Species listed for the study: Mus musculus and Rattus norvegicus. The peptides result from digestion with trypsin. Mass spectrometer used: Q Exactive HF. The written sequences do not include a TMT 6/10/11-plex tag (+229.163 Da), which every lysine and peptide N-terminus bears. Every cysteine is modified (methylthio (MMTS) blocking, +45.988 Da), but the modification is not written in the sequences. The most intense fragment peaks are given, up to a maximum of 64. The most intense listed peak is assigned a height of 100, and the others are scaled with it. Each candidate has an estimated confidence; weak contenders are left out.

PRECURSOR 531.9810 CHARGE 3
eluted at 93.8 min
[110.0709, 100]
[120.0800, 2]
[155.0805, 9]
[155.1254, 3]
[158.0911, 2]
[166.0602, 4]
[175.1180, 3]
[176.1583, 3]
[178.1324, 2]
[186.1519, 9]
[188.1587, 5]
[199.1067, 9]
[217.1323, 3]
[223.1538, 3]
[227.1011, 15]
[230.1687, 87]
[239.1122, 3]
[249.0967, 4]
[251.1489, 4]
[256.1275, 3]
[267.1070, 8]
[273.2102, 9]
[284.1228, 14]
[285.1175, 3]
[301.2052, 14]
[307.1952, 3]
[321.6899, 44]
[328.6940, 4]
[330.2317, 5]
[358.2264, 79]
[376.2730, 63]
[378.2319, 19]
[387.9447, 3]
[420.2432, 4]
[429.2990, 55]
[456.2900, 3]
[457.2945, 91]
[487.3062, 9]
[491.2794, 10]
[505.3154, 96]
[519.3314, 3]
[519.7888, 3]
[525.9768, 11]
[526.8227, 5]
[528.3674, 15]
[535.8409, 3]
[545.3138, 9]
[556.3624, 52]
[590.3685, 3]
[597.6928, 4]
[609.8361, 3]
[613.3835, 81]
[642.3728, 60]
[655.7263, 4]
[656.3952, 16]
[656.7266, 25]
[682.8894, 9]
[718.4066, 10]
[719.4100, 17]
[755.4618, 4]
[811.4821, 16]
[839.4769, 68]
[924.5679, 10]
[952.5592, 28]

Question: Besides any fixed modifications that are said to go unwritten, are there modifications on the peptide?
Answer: No modifications to list.

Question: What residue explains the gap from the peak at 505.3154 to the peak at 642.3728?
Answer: A gap of 137.0574 fits histidine (H), residue mass 137.0589.

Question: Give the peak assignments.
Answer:
376.27 → y1
505.32 → y2
642.37 → y3
321.69 → y3++
755.46 → y4
378.23 → y4++
491.28 → y6++
519.79 → y7++
301.21 → b1
358.23 → b2
457.29 → b3
556.36 → b4
613.38 → b5
839.48 → b7
952.56 → b8
545.31 → b9++
609.84 → b10++
487.31 → y2-H2O
273.21 → a1
330.23 → a2
429.30 → a3
528.37 → a4
811.48 → a7
924.57 → a8
525.98 → precursor-H2O+++
155.08 → internal GP
199.11 → internal PE-CO
223.15 → internal LH-CO
227.10 → internal PE
239.11 → internal HE-CO
249.10 → internal HE-H2O
251.15 → internal LH
267.11 → internal HE
284.12 → internal GPE
110.07 → immonium H
230.17 → tag ion

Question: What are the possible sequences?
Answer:
  AGVVGPELHEK (99%)